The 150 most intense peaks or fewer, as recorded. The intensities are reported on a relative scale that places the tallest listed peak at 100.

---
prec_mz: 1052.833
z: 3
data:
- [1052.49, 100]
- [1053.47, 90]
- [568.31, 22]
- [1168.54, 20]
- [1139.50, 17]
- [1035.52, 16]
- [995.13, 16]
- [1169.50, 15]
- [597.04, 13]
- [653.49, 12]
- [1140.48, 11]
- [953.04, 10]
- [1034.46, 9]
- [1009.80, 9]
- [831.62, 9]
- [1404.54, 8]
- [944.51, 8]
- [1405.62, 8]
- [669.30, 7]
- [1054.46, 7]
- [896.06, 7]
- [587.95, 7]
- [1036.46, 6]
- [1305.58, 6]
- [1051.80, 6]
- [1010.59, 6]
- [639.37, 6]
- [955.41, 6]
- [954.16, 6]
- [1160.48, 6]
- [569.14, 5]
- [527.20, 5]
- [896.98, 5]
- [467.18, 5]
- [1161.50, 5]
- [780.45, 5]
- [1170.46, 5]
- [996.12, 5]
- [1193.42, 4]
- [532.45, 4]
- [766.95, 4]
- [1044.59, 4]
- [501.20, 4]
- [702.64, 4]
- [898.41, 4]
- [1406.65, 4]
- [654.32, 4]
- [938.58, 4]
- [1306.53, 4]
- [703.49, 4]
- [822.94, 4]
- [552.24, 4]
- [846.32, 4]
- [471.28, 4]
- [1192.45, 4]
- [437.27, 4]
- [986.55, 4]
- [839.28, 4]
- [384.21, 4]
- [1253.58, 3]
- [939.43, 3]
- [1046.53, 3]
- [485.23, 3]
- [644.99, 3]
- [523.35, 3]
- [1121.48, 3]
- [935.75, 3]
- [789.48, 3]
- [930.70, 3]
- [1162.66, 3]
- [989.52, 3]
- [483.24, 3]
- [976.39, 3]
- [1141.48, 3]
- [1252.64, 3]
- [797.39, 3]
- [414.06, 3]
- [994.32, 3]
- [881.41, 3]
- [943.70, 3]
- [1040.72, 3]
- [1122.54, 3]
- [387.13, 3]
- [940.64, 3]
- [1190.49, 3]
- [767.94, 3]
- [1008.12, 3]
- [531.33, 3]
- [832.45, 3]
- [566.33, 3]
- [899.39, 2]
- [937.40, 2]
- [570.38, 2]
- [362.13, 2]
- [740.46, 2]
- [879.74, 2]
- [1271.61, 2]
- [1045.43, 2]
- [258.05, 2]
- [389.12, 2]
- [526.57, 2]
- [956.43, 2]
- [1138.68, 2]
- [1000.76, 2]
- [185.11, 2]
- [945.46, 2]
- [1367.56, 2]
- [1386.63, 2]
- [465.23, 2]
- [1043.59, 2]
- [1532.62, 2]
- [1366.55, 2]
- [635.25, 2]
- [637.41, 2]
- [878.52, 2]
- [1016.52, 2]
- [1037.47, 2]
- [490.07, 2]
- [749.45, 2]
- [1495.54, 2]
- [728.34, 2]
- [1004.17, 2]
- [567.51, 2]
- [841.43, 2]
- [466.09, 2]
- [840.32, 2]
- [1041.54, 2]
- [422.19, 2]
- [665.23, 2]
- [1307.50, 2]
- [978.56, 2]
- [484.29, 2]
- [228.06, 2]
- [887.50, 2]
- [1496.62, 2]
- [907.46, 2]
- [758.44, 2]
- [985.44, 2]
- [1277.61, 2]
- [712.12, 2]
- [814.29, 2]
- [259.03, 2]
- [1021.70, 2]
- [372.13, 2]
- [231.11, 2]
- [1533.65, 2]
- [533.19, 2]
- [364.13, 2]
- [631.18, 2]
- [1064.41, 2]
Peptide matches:
1. VDLHTSGEHSELVQEENLSPGTQTPSNDK(+8) 99%
Mods: a heavy SILAC label on K29 | Molecular formula: C124[13C]6H206N36[15N]2O53 | Theoretical neutral mass: 3155.4734 Da | Explained intensity: 30% | Bonds covered: 20 of 28 | Protein match: Zinc finger protein 281 (ZNF281, Q9Y2X9) | Location: 633-661
Fragment ions: y3 +NDK(+8) (384.21); y4 +S (471.28); y5 +P (568.31); y6 +T (669.30); y7 +Q (797.39); y8 +T (898.41); y9 +G (955.41); y11 +SP (1139.50); y12 +L (1252.64); y13 +N (1366.55); b4 (465.23); b5 +T (566.33); b8 +SGE (839.28); b9 +H (976.39); b10 2+ +S (532.45); b11 +E (1192.45); b11 2+ (597.04); b12 +L (1305.58); b12 2+ (653.49); b13 +V (1404.54); b14 +Q (1532.62); b14 2+ (766.95); b15 2+ +E (831.62); b16 2+ +E (896.06); b17 2+ +N (953.04); b18 2+ +L (1009.80); y8-NH3 (881.41); y9-H2O (937.40); y10-H2O (1034.46); b6-H2O (635.25); b13-H2O (1386.63); y10-NH3 or a10 (1035.52); y5 iso1 (569.14); b8 iso1 (840.32); y8 iso1 (899.39); y9 iso1 (956.43); y11 iso1 (1140.48); b12 iso1 (1306.53); y13 iso1 (1367.56); b13 iso1 (1405.62); b14 iso1 (1533.65)

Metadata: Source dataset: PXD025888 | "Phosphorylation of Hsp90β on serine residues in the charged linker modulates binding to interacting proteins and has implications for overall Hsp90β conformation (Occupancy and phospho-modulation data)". The sample analysed here came from Homo sapiens. These spectra were measured on Orbitrap Fusion. Fragment m/z values are accurate only to about 0.5.